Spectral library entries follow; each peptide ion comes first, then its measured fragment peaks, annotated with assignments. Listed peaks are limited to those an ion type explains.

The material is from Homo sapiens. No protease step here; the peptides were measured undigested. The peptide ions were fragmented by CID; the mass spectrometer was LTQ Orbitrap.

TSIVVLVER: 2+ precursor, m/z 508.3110
m/z 499.301 intensidad 100 "parent-H2O++"
m/z 714.451 intensidad 83 "y6"
m/z 615.382 intensidad 83 "y5"
m/z 516.314 intensidad 55 "y4"
m/z 403.230 intensidad 40 "y3"
m/z 827.536 intensidad 38 "y7"
m/z 284.160 intensidad 32 "b3-H2O"
m/z 401.238 intensidad 32 "b4"
m/z 613.395 intensidad 25 "b6"
m/z 304.162 intensidad 23 "y2"
m/z 482.296 intensidad 17 "b5-H2O"
Probability correct: 99%

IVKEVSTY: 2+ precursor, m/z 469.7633
m/z 726.366 intensidad 100 "y6"
m/z 569.365 intensidad 25 "b5"
m/z 757.444 intensidad 21 "b7"
m/z 185.164 intensidad 20 "a2"
m/z 213.159 intensidad 17 "b2"
m/z 370.160 intensidad 12 "y3"
m/z 182.081 intensidad 9 "y1"
m/z 656.397 intensidad 7 "b6"
m/z 283.128 intensidad 7 "y2"
m/z 825.434 intensidad 6 "y7"
m/z 189.087 intensidad 3 "ST internal"
m/z 352.149 intensidad 3 "y3-H2O"
m/z 598.270 intensidad 3 "y5"
m/z 739.434 intensidad 3 "b7-H2O"
m/z 708.356 intensidad 2 "y6-H2O"
m/z 357.213 intensidad 2 "VKE internal"
m/z 551.355 intensidad 1 "b5-H2O"
m/z 460.759 intensidad 1 "parent-H2O++"
m/z 341.253 intensidad 1 "b3"
m/z 136.075 intensidad 1 "immonium Y"
m/z 265.117 intensidad 1 "y2-H2O"
Probability correct: 99%